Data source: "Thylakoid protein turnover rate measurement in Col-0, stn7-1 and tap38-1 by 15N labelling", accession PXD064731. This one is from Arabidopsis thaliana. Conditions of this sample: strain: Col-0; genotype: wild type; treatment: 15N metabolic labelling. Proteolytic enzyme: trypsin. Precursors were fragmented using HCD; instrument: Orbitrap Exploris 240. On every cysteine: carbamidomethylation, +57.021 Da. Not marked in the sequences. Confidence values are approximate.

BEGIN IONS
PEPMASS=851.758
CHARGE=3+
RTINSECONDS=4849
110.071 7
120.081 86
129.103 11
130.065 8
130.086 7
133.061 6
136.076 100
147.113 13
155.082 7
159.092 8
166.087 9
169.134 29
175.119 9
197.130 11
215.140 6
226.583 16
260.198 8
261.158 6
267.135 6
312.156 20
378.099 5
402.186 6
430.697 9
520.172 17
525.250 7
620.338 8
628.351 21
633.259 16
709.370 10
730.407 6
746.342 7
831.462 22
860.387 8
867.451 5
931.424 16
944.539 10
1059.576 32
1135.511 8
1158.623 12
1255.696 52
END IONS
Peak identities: 147.113 (y1 +K); 260.198 (y2 +L); 730.407 (y6); 831.462 (y7 +T); 944.539 (y8 +I); 1059.576 (y9 +D); 1255.696 (y11 +PV); 628.351 (y11^2); 378.099 (b3 +M(ox)DD); 520.172 (b5 +AA); 633.259 (b6 +I); 746.342 (b7 +I); 860.387 (b9 +GG); 931.424 (b10 +A); 1135.511 (b12 +FG); 129.103 (y1-18); 130.086 (y1-17); 867.451 (y16-17^2); 169.134 (PV-28 internal); 197.130 (PV internal); 215.140 (IT internal); 312.156 (PVD internal); 120.081 (Imm-F); 136.076 (Imm-Y)
Interpretation: M(ox)DDAAIIGGAFGYPVDITNNIELK, 0.99
PTMs: oxidation on M1
Chemical formula: C113H177N27O38S
Monoisotopic mass: 2552.2469 Da
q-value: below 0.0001
Order not fixed by the main ion series: M1-D3, F11-G12, P14-V15, N19-E22